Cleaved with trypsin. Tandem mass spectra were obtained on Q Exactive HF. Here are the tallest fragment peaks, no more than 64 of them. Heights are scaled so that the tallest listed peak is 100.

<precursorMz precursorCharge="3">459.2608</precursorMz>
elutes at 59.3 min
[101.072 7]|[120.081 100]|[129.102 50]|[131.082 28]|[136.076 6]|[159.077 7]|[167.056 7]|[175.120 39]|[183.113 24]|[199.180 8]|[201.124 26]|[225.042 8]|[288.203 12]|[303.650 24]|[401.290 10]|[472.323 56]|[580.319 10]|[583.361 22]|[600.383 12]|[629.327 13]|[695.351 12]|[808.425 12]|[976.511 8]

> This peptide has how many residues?
It contains 12 residues.

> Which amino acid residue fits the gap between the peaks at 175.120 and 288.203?
The observed gap, 113.083, agrees with the residue mass of leucine or isoleucine (L/I), 113.084.

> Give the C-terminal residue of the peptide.
The residue is arginine (R).

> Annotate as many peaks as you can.
120.08,imm(F)
472.32,y(4)
175.12,y(1)
131.08,a(2)
583.36,y(5)-NH3
629.33,b(6)
288.20,y(2)
600.38,y(5)
401.29,y(3)
976.51,y(8)
101.07,imm(Q)
159.08,b(2)

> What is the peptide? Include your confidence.
SALKDNFQALLR - very high

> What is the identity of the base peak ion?
At m/z 120.081 the ion is imm(F), which denotes the immonium ion of phenylalanine.